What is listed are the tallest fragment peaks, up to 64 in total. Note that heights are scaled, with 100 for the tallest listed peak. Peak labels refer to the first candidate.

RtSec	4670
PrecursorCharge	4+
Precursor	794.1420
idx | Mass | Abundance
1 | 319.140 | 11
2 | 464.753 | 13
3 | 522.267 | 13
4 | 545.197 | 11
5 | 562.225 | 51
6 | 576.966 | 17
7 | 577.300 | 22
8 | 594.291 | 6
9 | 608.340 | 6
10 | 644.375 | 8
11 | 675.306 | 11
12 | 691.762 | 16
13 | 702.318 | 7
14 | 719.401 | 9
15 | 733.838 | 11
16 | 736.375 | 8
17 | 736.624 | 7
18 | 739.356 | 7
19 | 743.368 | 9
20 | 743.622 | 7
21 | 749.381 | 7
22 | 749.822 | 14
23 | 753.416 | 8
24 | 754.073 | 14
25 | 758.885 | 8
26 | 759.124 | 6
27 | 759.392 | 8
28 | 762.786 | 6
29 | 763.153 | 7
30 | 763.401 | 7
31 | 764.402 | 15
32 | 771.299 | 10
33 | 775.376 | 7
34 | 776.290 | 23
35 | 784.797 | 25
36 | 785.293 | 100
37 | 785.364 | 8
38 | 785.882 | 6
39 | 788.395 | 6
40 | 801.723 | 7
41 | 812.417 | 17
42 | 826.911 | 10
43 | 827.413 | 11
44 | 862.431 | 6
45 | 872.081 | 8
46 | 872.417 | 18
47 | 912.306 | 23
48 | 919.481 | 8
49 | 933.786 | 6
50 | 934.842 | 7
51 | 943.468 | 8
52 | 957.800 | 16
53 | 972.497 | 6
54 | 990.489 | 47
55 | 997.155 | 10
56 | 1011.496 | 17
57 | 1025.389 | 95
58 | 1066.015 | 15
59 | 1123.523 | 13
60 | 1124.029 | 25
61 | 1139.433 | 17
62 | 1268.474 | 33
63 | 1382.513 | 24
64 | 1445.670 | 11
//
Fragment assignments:
464.753 → y8++
522.267 → y9++
576.966 → y15+++
919.481 → y24+++
1445.670 → b13
1066.015 → b19++
1123.523 → b20++
872.081 → b23+++
933.786 → b25+++
990.489 → b27+++
577.300 → y15+++ iso1
872.417 → b23+++ iso1
1124.029 → b20++ iso1
Likeliest peptide: AAC[+57.0215]DQLRDSTLVDMGVRLEDRPDGKAVW
Probability correct: 90%
Mods: carbamidomethylation on C3; Error: -0.1 ppm; Bonds covered: 7 of 27; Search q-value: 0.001; Order not fixed by the main ion series: A1-D4, Q5-D13, M14-E19, R21-D23, G24-K25, A26-V27

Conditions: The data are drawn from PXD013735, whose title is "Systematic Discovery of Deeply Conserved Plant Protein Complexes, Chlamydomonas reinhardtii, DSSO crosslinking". The sample under study is from Chlamydomonas reinhardtii. Sample details: run type: fraction series; strain: UTEX 90; material: whole-cell native extract; treatment: DSSO crosslinking (0.5 mM, 1 hour); extract: size exclusion chromatography fraction of native extract; fraction: SEC fraction 15. The protease used was chymotrypsin. Peptides were fragmented with CID and the spectra were recorded on Orbitrap Fusion Lumos.